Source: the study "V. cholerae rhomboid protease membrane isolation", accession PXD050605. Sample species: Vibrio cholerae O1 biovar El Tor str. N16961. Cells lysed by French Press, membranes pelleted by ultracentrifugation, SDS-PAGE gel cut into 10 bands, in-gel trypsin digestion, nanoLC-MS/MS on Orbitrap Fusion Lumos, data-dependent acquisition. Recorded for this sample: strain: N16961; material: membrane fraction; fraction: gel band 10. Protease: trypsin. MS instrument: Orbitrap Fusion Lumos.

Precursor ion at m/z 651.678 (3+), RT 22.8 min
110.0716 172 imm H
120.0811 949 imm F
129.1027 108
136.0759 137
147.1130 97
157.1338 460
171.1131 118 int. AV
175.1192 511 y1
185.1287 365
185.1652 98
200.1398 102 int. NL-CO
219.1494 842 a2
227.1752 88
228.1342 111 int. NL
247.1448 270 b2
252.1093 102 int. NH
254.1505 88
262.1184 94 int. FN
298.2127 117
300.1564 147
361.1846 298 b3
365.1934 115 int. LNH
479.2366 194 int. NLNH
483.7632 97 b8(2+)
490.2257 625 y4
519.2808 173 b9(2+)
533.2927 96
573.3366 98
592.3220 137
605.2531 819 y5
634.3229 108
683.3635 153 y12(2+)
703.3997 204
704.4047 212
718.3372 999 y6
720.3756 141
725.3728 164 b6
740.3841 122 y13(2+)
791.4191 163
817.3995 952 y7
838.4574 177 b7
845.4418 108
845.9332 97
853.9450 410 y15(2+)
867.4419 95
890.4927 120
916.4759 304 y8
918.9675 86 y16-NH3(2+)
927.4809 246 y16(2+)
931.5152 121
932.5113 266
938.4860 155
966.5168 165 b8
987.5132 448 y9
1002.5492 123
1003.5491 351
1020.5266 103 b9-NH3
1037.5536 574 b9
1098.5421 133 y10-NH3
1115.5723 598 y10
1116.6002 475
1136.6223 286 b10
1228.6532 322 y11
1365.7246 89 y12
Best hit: VFNLNHIQAVVLDEADR
Assignment confidence: confident
PTMs: none
Molecular formula: C86H137N25O27
Explained intensity: 71%
Bonds covered: 14 of 16
Protein's organism: Vibrio cholerae
Measured neutral mass: 1952.012 Da
Probable second peptide in the scan: AILADLGIAESVK, 2+, precursor 650.38. Ions: y1 at 147.11, b2 at 185.13, b3 at 298.21, y5 at 533.29, y7 at 703.40, y9 at 931.52, y10 at 1002.55